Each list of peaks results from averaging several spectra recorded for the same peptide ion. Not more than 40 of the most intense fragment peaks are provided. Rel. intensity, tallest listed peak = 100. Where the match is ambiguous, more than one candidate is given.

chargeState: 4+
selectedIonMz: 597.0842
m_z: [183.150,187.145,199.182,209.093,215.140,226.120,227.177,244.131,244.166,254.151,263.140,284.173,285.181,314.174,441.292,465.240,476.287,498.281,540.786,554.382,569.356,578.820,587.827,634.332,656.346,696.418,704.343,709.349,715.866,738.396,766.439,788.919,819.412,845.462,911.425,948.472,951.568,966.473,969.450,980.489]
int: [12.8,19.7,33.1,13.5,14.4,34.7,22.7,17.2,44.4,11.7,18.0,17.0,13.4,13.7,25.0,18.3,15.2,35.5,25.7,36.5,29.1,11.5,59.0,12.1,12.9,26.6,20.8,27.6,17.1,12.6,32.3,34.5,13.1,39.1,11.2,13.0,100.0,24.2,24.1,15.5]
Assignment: ARGVNVVLTTGRPYAGVHNYLK [low, 60%]
Annotation: 738.396 is y13^2, 788.919 is y14^2, 845.462 is y15^2, 498.281 is b5, 696.418 is b7

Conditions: The sample under study is from Escherichia coli. The fragments were produced by HCD.